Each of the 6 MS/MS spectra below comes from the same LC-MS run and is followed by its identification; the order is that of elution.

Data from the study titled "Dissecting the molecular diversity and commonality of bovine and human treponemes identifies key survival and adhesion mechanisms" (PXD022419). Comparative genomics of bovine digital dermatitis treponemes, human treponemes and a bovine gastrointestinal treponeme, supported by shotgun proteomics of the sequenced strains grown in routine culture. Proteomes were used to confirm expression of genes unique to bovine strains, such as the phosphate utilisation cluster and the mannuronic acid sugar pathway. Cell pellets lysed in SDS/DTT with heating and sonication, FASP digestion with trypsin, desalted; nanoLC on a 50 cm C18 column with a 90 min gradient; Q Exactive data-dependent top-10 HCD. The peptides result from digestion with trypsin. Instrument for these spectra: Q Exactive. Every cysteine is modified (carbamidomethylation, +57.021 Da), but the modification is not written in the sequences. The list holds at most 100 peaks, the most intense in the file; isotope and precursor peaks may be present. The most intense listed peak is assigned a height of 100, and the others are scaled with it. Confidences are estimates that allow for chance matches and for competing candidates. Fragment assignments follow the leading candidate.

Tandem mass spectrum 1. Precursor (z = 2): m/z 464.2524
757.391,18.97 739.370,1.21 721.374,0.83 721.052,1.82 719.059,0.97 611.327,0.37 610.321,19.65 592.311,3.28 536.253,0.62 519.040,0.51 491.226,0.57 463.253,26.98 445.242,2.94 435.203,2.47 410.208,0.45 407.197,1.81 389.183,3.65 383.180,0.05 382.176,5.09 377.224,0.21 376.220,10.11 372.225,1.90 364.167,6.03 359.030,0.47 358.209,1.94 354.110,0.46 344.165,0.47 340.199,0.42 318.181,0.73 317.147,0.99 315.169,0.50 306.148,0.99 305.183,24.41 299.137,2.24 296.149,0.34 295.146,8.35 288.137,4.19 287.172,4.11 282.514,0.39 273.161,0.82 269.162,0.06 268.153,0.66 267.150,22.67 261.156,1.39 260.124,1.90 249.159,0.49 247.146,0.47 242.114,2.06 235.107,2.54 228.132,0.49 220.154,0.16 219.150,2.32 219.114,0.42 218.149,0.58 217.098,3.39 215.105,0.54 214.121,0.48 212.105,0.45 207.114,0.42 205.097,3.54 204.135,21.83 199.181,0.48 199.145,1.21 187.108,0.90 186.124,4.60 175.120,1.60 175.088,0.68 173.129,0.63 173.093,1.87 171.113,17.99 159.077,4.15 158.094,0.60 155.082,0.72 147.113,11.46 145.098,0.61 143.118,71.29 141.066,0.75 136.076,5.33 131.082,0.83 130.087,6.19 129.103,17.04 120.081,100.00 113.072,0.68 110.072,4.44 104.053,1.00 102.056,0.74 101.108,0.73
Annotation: y1+ +K at 147.113, y2+ +G at 204.135, y3+ +T at 305.183, y4+ +A at 376.220, y6+ +FS at 610.321, y7+ +F at 757.391, b2+ +AV at 171.113, b3+ +F at 318.181, y1-H2O+ at 129.103, y1-NH3+ at 130.087, y2-H2O+ at 186.124, y2-NH3+ at 187.108, y3-H2O+ at 287.172, y4-H2O+ at 358.209, y5-H2O+ at 445.242, y6-H2O+ at 592.311, a2+ at 143.118, int. SA-CO at 131.082, int. SA-H2O at 141.066, int. AT-CO at 145.098, int. AT-H2O at 155.082, int. SA at 159.077, int. AT at 173.093, int. FS-CO at 207.114, int. FS-H2O at 217.098, int. VF-CO at 219.150, int. FS at 235.107, int. SAT-H2O at 242.114, int. VF at 247.146, int. SAT at 260.124, int. FF-CO at 267.150, int. FSA-H2O at 288.137, int. FF at 295.146, int. FSA at 306.148, int. SATG at 317.147, int. FFS-H2O at 364.167, int. FFS at 382.176, int. FSAT at 407.197, K immonium at 101.108, F immonium at 120.081, int. VF-CO isotope at 220.154, int. FF-CO isotope at 268.153, int. FF isotope at 296.149, y4+ isotope at 377.224, int. FFS isotope at 383.180, y6+ isotope at 611.327
Potential peptides:
#1 AVFFSATGK	high
Formula: C44H66N10O12
Calculated mass: 926.4862 Da
Order not fixed by the main ion series: A1-V2, F4-S5

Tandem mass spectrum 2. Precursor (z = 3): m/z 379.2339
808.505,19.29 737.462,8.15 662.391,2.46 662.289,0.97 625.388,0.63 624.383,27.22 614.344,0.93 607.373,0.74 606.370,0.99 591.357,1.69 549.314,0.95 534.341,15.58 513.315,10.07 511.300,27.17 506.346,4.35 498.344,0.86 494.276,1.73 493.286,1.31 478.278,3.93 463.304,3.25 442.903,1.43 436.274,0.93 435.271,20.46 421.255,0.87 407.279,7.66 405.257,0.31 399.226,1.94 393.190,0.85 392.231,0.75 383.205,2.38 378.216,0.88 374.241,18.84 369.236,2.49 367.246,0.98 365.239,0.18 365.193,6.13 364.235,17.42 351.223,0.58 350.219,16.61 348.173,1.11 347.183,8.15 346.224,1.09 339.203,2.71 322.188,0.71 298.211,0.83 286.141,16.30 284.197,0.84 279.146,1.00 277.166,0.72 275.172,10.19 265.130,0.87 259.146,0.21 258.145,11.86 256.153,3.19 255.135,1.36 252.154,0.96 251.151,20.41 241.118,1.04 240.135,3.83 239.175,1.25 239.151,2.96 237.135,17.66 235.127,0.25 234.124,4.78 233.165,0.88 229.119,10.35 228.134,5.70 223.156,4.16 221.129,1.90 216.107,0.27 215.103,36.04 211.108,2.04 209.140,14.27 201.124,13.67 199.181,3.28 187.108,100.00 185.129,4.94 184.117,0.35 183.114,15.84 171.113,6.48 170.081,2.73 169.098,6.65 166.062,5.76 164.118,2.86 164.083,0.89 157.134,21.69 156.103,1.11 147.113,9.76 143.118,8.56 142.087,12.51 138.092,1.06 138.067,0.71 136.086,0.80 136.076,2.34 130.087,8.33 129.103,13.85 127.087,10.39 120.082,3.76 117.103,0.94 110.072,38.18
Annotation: y1+ +K at 147.113, y2+ +Q at 275.172, y2++ at 138.092, y3+ +V at 374.241, y4+ +H at 511.300, y4++ at 256.153, y5+ +I at 624.383, y6+ +I at 737.462, y6++ at 369.236, y7+ +A at 808.505, b2+ +LD at 229.119, b4+ +VA at 399.226, y1-H2O+ at 129.103, y1-NH3+ at 130.087, y2-NH3+ at 258.145, y4-H2O+ at 493.286, y4-NH3+ at 494.276, b2-H2O+ at 211.108, a2+ at 201.124, int. VAI at 284.197, int. DVA at 286.141, int. AII at 298.211, int. IHV at 350.219, int. IIH at 364.235, int. HVQ at 365.193, int. AIIH at 435.271, int. IIHV at 463.304, int. IHVQ at 478.278, H immonium at 110.072, y2-NH3+ isotope at 259.146, int. IHV isotope at 351.223, int. IIH isotope at 365.239, int. AIIH isotope at 436.274, y5+ isotope at 625.388
Potential peptides:
#1 LDVAIIHVQK	high
Formula: C52H90N14O14
Calculated mass: 1134.6761 Da
Order not fixed by the main ion series: L1-D2

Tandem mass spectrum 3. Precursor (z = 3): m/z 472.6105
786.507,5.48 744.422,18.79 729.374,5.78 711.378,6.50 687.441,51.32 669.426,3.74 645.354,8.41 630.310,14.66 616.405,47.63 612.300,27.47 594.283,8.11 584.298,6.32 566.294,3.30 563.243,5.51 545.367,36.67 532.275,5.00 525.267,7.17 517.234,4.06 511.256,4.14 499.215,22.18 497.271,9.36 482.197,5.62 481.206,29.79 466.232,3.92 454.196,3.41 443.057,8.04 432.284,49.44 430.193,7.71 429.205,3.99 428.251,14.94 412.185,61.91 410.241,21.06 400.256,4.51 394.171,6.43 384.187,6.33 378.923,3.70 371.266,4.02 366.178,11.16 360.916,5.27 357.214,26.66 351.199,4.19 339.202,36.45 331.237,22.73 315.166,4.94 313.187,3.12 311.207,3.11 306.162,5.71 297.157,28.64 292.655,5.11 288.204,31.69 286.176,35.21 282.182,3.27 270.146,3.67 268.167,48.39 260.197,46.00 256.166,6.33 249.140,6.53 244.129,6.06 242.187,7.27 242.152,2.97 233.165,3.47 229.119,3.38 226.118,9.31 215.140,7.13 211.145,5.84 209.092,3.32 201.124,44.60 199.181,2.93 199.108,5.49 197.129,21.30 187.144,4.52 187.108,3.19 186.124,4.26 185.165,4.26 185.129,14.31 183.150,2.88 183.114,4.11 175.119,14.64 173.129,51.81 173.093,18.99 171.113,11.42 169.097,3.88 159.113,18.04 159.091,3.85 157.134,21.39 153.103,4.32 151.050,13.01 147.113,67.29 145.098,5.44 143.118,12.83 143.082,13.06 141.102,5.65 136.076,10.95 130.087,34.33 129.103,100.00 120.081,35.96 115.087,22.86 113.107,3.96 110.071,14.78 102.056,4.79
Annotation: y1+ +K at 147.113, y2+ +L at 260.197, y3+ +A at 331.237, y4+ +T at 432.284, y5+ +L at 545.367, y6+ +A at 616.405, y7+ +A at 687.441, y8+ +V at 786.507, b3+ +EGK at 315.166, b4+ +D at 430.193, b6+ +IS at 630.310, b7+ +V at 729.374, y1-H2O+ at 129.103, y1-NH3+ at 130.087, y2-H2O+ at 242.187, y7-H2O+ at 669.426, b3-H2O+ at 297.157, b4-H2O+ at 412.185, b5-H2O+ at 525.267, b6-H2O+ at 612.300, b7-H2O+ at 711.378, a1+ at 102.056, int. VAA at 242.152, int. AAL at 256.166, int. ALT-H2O at 268.167, int. ALT at 286.176, int. KDI at 357.214
Potential peptides:
#1 EGKDISVAALTALK	high
Formula: C62H110N16O21
Calculated mass: 1414.8031 Da
Protein match: glycerophosphodiester phosphodiesterase (glpQ, A0A0B7GSJ1)
Order not fixed by the main ion series: E1-K3, I5-S6

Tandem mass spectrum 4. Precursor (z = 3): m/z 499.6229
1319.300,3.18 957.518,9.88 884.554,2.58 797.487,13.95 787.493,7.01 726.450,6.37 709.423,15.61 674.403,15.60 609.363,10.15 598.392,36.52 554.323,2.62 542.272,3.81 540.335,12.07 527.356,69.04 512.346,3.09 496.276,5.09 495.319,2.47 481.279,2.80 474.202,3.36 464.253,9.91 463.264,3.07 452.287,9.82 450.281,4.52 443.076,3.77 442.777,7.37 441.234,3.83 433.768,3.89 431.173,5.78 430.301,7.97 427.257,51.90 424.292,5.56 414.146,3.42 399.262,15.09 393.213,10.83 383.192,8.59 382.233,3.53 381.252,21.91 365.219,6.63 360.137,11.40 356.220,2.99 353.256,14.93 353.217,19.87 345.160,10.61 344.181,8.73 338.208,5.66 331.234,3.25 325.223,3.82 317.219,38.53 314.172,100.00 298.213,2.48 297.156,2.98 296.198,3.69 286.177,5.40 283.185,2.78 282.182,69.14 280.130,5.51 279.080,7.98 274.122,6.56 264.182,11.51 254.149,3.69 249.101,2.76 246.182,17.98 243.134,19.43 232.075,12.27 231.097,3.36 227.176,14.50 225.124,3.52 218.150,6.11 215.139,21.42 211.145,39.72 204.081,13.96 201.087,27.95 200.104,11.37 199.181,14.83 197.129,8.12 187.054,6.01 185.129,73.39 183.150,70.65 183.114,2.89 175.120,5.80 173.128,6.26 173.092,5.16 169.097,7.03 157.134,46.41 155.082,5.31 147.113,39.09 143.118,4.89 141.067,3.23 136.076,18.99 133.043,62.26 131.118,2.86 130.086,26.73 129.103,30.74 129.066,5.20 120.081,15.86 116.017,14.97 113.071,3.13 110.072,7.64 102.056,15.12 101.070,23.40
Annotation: y1+ +K at 147.113, y2+ +V at 246.182, y3+ +A at 317.219, y4+ +I at 430.301, y5+ +P at 527.356, y5++ at 264.182, y6+ +A at 598.392, y7+ +Q at 726.450, y8+ +A at 797.487, y9+ +C at 957.518, b2+ +LA at 185.129, b3+ +E at 314.172, b4+ +L at 427.257, b5+ +I at 540.335, y1-H2O+ at 129.103, y1-NH3+ at 130.086, y7-NH3+ at 709.423, a2+ at 157.134, a3+ at 286.177, a4+ at 399.262, a5+ at 512.346, int. API at 282.182, int. QAP at 297.156, int. ELI-H2O at 338.208, int. ICA at 345.160, int. APIA at 353.217, int. ELI at 356.220, int. CAQ at 360.137, int. PIAV at 381.252, int. CAQA at 431.173, Q immonium at 101.070, E immonium at 102.056, C(cam) immonium at 133.043, int. API isotope at 283.185
Potential peptides:
#1 LAELICAQAPIAVK	high
Formula: C67H117N17O19S
Calculated mass: 1495.8432 Da
Protein match: 3-hydroxybutyryl-CoA dehydratase (crt, A0A0B7GTK2)
Order not fixed by the main ion series: L1-A2

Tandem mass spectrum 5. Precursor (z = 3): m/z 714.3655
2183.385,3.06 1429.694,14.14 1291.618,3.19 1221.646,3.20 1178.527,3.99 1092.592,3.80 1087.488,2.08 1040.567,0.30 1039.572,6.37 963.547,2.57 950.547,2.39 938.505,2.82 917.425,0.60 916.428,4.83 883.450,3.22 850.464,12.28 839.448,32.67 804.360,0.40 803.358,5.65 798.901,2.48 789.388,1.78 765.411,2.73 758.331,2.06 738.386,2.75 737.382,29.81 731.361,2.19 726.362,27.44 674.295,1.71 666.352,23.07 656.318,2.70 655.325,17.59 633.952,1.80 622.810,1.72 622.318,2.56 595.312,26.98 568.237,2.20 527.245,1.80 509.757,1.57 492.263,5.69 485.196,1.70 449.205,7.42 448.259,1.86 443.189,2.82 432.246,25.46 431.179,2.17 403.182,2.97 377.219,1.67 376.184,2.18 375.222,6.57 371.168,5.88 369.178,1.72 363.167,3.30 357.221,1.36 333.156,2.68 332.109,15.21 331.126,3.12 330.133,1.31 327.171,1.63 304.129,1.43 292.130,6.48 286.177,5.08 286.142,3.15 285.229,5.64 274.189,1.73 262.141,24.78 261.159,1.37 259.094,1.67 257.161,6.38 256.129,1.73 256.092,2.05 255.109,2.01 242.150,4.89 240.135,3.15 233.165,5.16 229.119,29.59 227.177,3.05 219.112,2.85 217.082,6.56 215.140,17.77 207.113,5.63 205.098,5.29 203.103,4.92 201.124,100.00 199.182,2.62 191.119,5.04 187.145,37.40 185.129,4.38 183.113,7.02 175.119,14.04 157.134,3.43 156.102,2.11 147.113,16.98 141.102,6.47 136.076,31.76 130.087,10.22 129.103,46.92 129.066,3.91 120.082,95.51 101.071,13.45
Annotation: y1+ +K at 147.113, y2+ +D at 262.141, y3+ +L at 375.222, y4+ +G at 432.246, y5+ +Y at 595.312, y6+ +A at 666.352, y7+ +A at 737.382, y8+ +L at 850.464, y9+ +L at 963.547, y10+ +E at 1092.592, y11+ +E at 1221.646, y17++ at 883.450, b2+ +DL at 229.119, b3+ +F at 376.184, b11+ at 1178.527, b12+ +L at 1291.618, y1-H2O+ at 129.103, y1-NH3+ at 130.087, a2+ at 201.124, int. LA-CO at 157.134, int. LA at 185.129, int. LL-CO at 199.182, int. FG at 205.098, int. LL at 227.177, int. LF-CO at 233.165, int. EE at 259.094, int. LF at 261.159, int. GLD at 286.142, int. AYG at 292.130, int. FGQ at 333.156, int. AAYG at 363.167, int. YGLD at 449.205, Q immonium at 101.071, F immonium at 120.082, Y immonium at 136.076, y7+ isotope at 738.386
Potential peptides:
#1 DLFGQSGSKEELLAAYGLDK	high
Formula: C95H149N23O33
Calculated mass: 2140.0688 Da
Order not fixed by the main ion series: D1-L2, G4-K9

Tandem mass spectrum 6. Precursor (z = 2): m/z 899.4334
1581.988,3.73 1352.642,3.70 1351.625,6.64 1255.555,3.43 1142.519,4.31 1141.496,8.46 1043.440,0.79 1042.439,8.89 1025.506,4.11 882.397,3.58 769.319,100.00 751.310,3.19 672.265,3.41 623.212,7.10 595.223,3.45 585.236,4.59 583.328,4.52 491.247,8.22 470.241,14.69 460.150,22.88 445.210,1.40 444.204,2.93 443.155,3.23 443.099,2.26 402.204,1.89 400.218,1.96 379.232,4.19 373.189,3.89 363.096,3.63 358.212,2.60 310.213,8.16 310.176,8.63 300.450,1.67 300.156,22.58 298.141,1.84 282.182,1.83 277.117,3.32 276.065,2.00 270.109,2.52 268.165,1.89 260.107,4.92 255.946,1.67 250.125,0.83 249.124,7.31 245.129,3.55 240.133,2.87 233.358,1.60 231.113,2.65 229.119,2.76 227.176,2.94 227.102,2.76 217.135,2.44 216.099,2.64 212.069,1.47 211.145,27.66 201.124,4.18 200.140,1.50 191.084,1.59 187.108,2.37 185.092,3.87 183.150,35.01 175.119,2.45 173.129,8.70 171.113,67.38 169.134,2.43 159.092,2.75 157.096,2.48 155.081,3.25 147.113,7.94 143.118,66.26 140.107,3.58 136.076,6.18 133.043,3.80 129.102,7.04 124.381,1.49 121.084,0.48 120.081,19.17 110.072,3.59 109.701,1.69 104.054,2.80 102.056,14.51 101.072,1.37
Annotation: y1+ +K at 147.113, y2+ +Y at 310.176, y4+ +CD at 585.236, y5+ +S at 672.265, y6+ +P at 769.319, y7+ +I at 882.397, y8+ +C at 1042.439, y9+ +V at 1141.496, y11+ +PI at 1351.625, b2+ +GL at 171.113, b3+ +E at 300.156, y1-H2O+ at 129.102, y6-H2O+ at 751.310, a2+ at 143.118, int. PS-CO at 157.096, int. PI-CO at 183.150, int. PS at 185.092, int. PI at 211.145, int. FP-CO at 217.135, int. FP at 245.129, int. EF-CO at 249.124, int. VC at 260.107, int. CD at 276.065, int. EF at 277.117, int. PIV at 310.213, int. FPI at 358.212, int. SCD at 363.096, int. IVC at 373.189, int. PSCD at 460.150, int. PIVC at 470.241, int. PIVCI at 583.328, int. PSCDY at 623.212, E immonium at 102.056, F immonium at 120.081, C(cam) immonium at 133.043, Y immonium at 136.076, F immonium isotope at 121.084, int. EF-CO isotope at 250.125, y8+ isotope at 1043.440
Potential peptides:
#1 GLEFPIVCIPSCDYK	high
Formula: C81H124N18O24S2
Calculated mass: 1796.8477 Da
Order not fixed by the main ion series: G1-L2, P5-I6, C12-D13